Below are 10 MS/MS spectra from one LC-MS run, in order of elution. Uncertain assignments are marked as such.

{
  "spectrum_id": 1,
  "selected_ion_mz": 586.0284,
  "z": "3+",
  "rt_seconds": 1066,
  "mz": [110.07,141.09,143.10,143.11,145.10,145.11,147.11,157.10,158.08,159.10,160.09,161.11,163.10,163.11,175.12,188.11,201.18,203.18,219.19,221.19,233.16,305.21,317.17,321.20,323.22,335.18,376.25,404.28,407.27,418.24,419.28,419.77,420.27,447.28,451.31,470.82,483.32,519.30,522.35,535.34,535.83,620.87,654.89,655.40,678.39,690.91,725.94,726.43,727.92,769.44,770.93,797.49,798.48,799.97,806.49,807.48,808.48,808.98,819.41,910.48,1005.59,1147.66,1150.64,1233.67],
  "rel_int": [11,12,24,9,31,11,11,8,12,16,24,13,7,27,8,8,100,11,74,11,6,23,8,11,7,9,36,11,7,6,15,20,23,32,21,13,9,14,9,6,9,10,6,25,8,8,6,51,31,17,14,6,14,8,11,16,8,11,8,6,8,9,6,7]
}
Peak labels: 305.21 = whole tag, 376.25 = b1, 447.28 = b2, 451.31 = y1, 522.35 = y2, 655.40 = y6^2, 690.91 = y7^2
Candidate: [+304.2054]-AAPK[+304.2054]EEAK[+304.2054]
Assignment confidence: tentative, 50%

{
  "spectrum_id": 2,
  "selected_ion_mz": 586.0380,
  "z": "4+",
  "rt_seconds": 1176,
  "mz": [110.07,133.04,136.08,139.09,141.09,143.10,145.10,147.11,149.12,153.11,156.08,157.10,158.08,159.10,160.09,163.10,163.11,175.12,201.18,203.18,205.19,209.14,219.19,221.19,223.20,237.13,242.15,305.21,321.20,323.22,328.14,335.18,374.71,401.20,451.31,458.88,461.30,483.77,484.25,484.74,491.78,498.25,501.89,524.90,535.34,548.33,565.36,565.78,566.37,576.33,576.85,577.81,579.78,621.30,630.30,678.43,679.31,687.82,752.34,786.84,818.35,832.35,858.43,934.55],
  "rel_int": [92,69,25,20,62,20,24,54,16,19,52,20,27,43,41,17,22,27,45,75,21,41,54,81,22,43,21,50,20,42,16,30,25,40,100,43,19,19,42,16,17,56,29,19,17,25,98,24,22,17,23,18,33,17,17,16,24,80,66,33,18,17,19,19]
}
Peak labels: 110.07 = immonium H, 133.04 = immonium C(cam), 136.08 = immonium Y, 451.31 = y1, 458.88 = b9^3, 498.25 = b6^2, 501.89 = b10^3, 548.33 = y2-NH3, 565.36 = y2, 579.78 = b7^2, 621.30 = b8-H2O^2, 630.30 = b8^2, 678.43 = y3, 687.82 = b9^2, 752.34 = b10^2, 832.35 = b11^2, 858.43 = b5
Candidate: [+304.2054]-SNTHNHYTDEC[+57.0215]LNK[+304.2054]
Assignment confidence: confident, 99%
Share of listed intensity explained: 36%; Backbone bonds with an ion: 9 of 13; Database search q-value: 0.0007; Protein match: GH5 family protein GH5E (C7M84_015683, A0A423SQ44)

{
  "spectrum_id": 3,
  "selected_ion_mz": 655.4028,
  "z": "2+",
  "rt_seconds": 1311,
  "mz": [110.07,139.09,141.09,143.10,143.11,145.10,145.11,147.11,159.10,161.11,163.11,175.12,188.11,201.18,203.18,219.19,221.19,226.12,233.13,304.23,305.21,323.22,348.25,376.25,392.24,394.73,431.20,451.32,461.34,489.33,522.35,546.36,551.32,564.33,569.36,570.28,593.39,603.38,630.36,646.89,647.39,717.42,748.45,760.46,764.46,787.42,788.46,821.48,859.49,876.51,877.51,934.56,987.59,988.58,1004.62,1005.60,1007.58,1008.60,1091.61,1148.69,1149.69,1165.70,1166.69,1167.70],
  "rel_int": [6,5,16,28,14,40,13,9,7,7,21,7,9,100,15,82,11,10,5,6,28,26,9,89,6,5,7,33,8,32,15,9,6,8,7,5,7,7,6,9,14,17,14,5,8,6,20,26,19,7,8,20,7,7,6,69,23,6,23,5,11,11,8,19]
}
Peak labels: 305.21 = whole tag, 348.25 = a1, 376.25 = b1, 451.32 = y1, 461.34 = a2, 489.33 = b2, 522.35 = y2, 546.36 = b3, 593.39 = y3, 603.38 = b4, 646.89 = prec-NH3^2, 647.39 = prec-NH3^2 M+1, 717.42 = b5, 760.46 = a6, 764.46 = y5, 788.46 = b6, 821.48 = y6, 859.49 = b7, 934.56 = y7
Candidate: [+304.2054]-ALGGNAAK[+304.2054]
Assignment confidence: confident, 99%
Share of listed intensity explained: 34%; Backbone bonds with an ion: 7 of 7; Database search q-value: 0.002; Protein match: Calcium-activated chloride channel regulator-1-like protein (A0A7U3TPT3)

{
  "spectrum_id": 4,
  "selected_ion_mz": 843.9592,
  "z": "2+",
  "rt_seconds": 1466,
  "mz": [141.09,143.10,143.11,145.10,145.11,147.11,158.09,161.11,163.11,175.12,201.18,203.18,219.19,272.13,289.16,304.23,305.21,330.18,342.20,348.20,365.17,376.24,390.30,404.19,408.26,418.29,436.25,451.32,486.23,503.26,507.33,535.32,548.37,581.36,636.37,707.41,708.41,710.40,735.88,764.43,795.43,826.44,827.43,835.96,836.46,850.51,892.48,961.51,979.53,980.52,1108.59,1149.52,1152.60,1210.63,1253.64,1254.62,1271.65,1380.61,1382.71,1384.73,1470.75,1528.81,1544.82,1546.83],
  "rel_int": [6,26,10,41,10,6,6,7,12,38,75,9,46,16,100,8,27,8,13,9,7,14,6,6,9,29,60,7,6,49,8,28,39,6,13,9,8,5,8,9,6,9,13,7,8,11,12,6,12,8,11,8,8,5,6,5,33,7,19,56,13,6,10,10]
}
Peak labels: 305.21 = whole tag, 408.26 = a1, 436.25 = b1, 451.32 = y1, 507.33 = a2, 535.32 = b2, 548.37 = y2, 636.37 = b3, 707.41 = b4, 708.41 = y3, 764.43 = b5, 795.43 = y4, 892.48 = b6, 961.51 = b7-H2O, 979.53 = b7, 980.52 = y6, 1152.60 = y8
Candidate: [+304.2054]-MVTAGQSC[+57.0215]PK[+304.2054]
Assignment confidence: confident, 99%
Share of listed intensity explained: 25%; Backbone bonds with an ion: 9 of 9; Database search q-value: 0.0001

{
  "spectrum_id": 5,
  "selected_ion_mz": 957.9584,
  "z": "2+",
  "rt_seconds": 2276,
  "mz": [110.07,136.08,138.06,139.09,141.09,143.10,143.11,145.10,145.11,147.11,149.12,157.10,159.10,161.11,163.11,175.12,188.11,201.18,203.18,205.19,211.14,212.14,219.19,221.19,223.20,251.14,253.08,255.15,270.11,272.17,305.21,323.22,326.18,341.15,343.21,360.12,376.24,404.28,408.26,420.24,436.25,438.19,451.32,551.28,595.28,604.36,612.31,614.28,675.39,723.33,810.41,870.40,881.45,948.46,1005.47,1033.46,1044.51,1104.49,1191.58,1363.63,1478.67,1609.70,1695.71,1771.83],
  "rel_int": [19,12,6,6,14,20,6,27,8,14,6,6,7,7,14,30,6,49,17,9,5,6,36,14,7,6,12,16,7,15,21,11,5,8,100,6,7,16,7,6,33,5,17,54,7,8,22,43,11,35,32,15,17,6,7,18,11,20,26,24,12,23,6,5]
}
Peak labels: 136.08 = immonium Y, 175.12 = y1, 255.15 = y2-NH3, 270.11 = internal PGD, 272.17 = y2, 326.18 = y3-NH3, 341.15 = internal PGDA, 343.21 = y3, 408.26 = a1, 436.25 = b1, 551.28 = b2, 595.28 = y6-NH3, 612.31 = y6, 723.33 = b4, 810.41 = y8, 870.40 = b5, 881.45 = y9, 948.46 = prec-H2O^2, 1005.47 = a6, 1033.46 = b6, 1044.51 = y10, 1104.49 = b7, 1191.58 = y11, 1363.63 = y13, 1478.67 = y14
Candidate: [+304.2054]-MDGDFYAPTPGDAPR selected as M+1
Assignment confidence: confident, 99%
Share of listed intensity explained: 51%; Backbone bonds with an ion: 10 of 14; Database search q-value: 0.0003

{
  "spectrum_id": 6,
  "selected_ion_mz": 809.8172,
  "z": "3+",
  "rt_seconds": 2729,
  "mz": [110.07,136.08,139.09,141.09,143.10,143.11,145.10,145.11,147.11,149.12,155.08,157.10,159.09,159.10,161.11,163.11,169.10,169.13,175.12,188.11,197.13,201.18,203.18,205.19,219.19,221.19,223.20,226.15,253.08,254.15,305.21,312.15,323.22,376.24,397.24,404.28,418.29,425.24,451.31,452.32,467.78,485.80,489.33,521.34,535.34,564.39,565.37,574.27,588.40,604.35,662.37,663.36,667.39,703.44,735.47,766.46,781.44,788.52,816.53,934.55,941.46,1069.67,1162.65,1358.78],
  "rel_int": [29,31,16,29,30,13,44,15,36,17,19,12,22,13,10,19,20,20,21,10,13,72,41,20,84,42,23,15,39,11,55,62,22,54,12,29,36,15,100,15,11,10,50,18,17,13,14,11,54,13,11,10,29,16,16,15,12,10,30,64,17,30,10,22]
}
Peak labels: 254.15 = internal PGV, 312.15 = internal PVD, 425.24 = internal PVDL, 451.31 = y1, 467.78 = y6^2, 485.80 = b7^2, 535.34 = b8^2, 667.39 = y3, 703.44 = b4, 766.46 = y4, 816.53 = b5, 934.55 = y6, 1069.67 = b8, 1162.65 = y8, 1358.78 = y10
Candidate: K[+304.2054]GVNLPGVPVDLPAVSEK[+304.2054]
Assignment confidence: fairly confident, 90%
Share of listed intensity explained: 26%; Backbone bonds with an ion: 9 of 17; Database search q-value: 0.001

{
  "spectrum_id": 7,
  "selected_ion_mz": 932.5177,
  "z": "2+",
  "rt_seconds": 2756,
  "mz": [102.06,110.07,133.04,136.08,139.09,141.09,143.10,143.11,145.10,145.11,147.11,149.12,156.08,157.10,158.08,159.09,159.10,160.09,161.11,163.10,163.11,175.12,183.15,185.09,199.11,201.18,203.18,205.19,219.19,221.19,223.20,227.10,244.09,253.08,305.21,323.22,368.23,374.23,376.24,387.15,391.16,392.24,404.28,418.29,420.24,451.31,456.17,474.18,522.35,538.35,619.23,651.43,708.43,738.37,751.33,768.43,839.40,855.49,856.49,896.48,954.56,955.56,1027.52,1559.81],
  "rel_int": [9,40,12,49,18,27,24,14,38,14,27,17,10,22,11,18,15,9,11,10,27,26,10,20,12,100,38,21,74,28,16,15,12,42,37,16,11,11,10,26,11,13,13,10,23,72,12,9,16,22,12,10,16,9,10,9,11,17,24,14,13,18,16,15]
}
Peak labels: 159.09 = immonium W, 392.24 = b1, 451.31 = y1, 538.35 = y2, 651.43 = y3, 768.43 = b4, 896.48 = b5, 1027.52 = b6
Candidate: [+304.2054]-STFQQMWISK[+304.2054]
Assignment confidence: fairly confident, 90%
Share of listed intensity explained: 13%; Backbone bonds with an ion: 7 of 9; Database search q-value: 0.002

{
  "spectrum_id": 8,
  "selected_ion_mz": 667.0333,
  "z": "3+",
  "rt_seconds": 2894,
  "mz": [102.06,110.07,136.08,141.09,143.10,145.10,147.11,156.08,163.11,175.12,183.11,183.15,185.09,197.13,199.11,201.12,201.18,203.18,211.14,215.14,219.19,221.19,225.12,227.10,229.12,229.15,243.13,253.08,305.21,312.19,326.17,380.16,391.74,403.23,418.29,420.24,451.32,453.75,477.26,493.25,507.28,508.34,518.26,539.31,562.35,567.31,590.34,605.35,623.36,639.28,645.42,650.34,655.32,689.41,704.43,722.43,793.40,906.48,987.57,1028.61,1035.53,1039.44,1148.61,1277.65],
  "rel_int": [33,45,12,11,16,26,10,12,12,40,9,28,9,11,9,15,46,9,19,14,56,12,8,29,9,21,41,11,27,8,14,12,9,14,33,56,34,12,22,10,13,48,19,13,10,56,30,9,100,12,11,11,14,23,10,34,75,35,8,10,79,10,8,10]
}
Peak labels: 102.06 = immonium E, 305.21 = whole tag, 312.19 = y3^2, 420.24 = b1, 451.32 = y1, 508.34 = y2, 539.31 = a2, 567.31 = b2, 605.35 = y3-H2O, 623.36 = y3, 704.43 = y4-H2O, 722.43 = y4, 793.40 = b4, 906.48 = b5, 1035.53 = b6, 1148.61 = b7, 1277.65 = b8
Candidate: [+304.2054]-DFPELELEVN[+0.9840]GK[+304.2054]
Assignment confidence: confident, 99%
Share of listed intensity explained: 43%; Backbone bonds with an ion: 10 of 11; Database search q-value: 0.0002; Protein match: H(+)-transporting two-sector ATPase (C7M84_024581, A0A3R7MHZ7)

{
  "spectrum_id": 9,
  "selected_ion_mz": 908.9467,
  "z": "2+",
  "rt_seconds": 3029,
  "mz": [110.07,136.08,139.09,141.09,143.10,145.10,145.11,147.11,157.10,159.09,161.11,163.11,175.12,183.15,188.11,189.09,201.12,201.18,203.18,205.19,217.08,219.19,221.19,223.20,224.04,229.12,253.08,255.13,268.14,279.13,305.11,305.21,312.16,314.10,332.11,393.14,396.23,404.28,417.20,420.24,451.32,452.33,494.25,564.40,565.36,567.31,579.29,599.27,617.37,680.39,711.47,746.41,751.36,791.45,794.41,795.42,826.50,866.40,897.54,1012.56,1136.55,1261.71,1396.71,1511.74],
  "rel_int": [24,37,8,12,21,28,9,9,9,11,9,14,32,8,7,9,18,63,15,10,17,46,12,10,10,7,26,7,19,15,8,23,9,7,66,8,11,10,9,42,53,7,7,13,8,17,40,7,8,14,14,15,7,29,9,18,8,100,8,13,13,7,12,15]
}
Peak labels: 159.09 = immonium W, 189.09 = a2, 217.08 = b2, 314.10 = b3-H2O, 332.11 = b3, 451.32 = y1, 564.40 = y2, 711.47 = y3, 826.50 = y4, 897.54 = y5, 1012.56 = y6
Candidate: TDDISSWDADFLK[+304.2054]
Assignment confidence: confident, 99%
Share of listed intensity explained: 19%; Backbone bonds with an ion: 8 of 12; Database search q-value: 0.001; Protein match: S-phase kinase-associated protein 1 (C7M84_010148, A0A423T4X7)

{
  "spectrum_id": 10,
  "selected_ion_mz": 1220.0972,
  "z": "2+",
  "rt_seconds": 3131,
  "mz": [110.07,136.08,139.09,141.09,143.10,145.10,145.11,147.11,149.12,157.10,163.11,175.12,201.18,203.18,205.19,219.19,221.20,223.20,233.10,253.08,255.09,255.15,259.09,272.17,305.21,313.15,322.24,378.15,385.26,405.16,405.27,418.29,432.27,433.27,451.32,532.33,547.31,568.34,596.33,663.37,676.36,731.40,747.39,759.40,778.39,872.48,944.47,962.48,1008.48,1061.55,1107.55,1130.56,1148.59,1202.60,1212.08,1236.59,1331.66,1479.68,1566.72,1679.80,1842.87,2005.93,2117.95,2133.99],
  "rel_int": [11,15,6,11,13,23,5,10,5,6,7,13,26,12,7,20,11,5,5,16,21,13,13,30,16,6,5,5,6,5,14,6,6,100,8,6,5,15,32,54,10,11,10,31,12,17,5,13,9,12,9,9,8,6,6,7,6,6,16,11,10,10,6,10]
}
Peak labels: 136.08 = immonium Y, 175.12 = y1, 255.15 = y2-NH3, 259.09 = internal EE, 272.17 = y2, 385.26 = y3, 405.27 = a1, 433.27 = b1, 532.33 = y4, 568.34 = a2, 596.33 = b2, 663.37 = y5, 731.40 = a3, 759.40 = b3, 778.39 = y6, 872.48 = b4, 1008.48 = y8, 1107.55 = y9, 1202.60 = b7, 1236.59 = y10, 1331.66 = b8, 1479.68 = y12, 1566.72 = y13, 1679.80 = y14, 1842.87 = y15, 2005.93 = y16
Candidate: [+304.2054]-QYYLSNEEVTEDMFIPR selected as M+1
Assignment confidence: confident, 99%
Share of listed intensity explained: 56%; Backbone bonds with an ion: 14 of 16; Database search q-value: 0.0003; Protein match: Prolyl 3-hydroxylase 1 (C7M84_009034, A0A423T7Z1)

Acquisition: The origin of the sample is Penaeus vannamei. Sample conditions: material: hepatopancreas; treatment: white spot syndrome virus infection; time: 12 h post infection. Digestion of the proteins employed trypsin. Run on Q Exactive HF.